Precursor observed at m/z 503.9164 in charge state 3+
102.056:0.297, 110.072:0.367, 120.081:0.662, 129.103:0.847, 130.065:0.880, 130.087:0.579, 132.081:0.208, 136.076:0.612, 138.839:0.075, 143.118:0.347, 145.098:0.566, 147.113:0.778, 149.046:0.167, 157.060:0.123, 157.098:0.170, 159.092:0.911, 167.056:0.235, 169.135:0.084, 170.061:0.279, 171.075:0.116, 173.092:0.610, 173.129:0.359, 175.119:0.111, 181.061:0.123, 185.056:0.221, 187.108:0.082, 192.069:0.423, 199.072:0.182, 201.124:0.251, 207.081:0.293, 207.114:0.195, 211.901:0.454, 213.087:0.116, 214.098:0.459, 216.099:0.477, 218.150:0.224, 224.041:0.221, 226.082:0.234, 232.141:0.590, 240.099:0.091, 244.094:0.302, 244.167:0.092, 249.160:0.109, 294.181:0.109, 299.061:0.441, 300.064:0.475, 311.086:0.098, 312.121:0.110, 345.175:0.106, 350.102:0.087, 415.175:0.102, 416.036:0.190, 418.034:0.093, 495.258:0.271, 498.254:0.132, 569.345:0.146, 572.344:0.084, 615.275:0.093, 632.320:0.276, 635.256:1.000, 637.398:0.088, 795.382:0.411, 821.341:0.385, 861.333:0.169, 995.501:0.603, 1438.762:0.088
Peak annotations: 102.056 = imm E, 110.072 = imm H, 129.103 = y1-18, 130.087 = y1-17, 136.076 = imm Y, 147.113 = y1, 201.124 = y2-17, 216.099 = a2, 218.150 = y2, 226.082 = b2-18, 244.094 = b2, 415.175 = internal YHN, 495.258 = y4, 498.254 = y8^2, 632.320 = y5, 795.382 = y6, 995.501 = y8
Top hit: NETAVSLYHNYAK
Probability correct: 99%
Modifications: none
Molecular formula: C67H100N18O22
Calculated monoisotopic mass: 1508.7260 Da
Error: +0.9 ppm
Cleavages seen: 7 of 12
Residues whose order the peaks leave open: N1-E2, T3-V5, S6-L7, N10-Y11

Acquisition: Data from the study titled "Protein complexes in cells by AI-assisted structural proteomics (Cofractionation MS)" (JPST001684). Taxonomy: Bacillus subtilis subsp. subtilis str. 168. Sample details: strain: 168. Proteins were cut into peptides with trypsin. The experiment used Q Exactive as its mass spectrometer.